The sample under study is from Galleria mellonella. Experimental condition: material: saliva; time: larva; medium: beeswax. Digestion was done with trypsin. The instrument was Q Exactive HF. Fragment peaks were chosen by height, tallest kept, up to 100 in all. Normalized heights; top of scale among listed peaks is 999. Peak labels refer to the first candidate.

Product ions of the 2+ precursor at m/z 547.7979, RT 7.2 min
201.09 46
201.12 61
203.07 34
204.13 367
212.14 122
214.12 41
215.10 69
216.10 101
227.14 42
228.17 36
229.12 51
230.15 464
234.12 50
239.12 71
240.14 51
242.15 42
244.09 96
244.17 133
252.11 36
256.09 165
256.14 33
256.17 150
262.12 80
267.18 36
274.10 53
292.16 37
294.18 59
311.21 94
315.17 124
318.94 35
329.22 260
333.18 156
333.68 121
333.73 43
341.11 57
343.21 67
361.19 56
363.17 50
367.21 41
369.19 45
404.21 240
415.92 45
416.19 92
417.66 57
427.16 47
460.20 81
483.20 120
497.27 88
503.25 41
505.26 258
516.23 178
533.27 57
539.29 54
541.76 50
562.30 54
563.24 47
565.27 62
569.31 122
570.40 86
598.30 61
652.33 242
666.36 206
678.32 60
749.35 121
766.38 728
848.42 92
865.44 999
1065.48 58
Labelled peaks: y2 (204.13); y3 (333.18); y4 (404.21); y5 (505.26); y6 (652.33); y7 (766.38); y8 (865.44); y9++ (497.27); b2 (230.15); b3 (329.22); y3-H2O (315.17); y7-NH3 (749.35); y8-NH3 (848.42); b2-H2O (212.14); b3-H2O (311.21); int. AE (201.09); int. VN (214.12); int. KV (228.17); int. NF-CO (234.12); int. NF (262.12); int. VNF (361.19); int. NFT (363.17)
Top candidate: TKVNFTAEGK
Confidence in the match: 0.99
Runners-up: -
Elemental formula: C48H79N13O16
Calculated monoisotopic mass: 1093.5768 Da
Mass error: +4.1 ppm
Backbone bonds with an ion: 8 of 9